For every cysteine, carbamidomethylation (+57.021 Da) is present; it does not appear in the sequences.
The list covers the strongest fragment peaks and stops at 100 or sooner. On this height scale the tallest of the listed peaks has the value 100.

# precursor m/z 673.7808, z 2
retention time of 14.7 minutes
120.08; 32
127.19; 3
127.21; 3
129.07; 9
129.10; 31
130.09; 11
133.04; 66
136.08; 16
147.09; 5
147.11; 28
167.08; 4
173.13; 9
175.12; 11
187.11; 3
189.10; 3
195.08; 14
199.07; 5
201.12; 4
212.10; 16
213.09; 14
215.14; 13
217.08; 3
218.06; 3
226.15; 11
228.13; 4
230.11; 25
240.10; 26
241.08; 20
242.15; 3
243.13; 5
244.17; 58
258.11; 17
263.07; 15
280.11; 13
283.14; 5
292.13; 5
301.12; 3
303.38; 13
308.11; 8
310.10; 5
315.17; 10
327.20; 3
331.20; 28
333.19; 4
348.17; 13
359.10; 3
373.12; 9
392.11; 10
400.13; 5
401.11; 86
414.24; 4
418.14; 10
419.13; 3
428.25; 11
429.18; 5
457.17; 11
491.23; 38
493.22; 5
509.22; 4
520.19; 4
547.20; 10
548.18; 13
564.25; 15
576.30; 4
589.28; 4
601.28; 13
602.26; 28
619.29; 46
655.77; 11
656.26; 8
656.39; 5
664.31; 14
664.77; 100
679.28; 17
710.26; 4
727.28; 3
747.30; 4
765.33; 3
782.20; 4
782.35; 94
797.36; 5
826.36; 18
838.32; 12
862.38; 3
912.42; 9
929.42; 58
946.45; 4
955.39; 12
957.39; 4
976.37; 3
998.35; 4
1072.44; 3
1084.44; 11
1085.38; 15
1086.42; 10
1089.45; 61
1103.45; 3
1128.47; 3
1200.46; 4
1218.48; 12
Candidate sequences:
- QECFYQCSPK	0.99
Formula: C57H83N15O19S2
Calculated mass: 1345.5431 Da
Matched intensity: 67%
Cleavages seen: 9 of 9
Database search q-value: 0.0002
Precursor neutral mass: 1345.547 Da
Peaks accounted for:
120.08,imm F
129.10,y1-H2O+
130.09,y1-NH3+
133.04,imm C(cam)
136.08,imm Y
147.11,y1+
226.15,y2-H2O+
230.11,a2+
240.10,b2-H2O+
241.08,b2-NH3+
244.17,y2+
258.11,b2+
292.13,int YQ
331.20,y3+
400.13,b3-H2O+
401.11,b3-NH3+
418.14,b3+
491.23,y4+
547.20,b4-H2O+
548.18,b4-NH3+
601.28,y5-H2O+
602.26,y5-NH3+
619.29,y5+
664.77,prec-H2O++
710.26,b5-H2O+
765.33,y6-NH3+
782.35,y6+
838.32,b6-H2O+
929.42,y7+
998.35,b7-H2O+
1085.38,b8-H2O+
1089.45,y8+
1218.48,y9+

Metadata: Proteins were subjected to digestion with trypsin. Fragmentation used: HCD.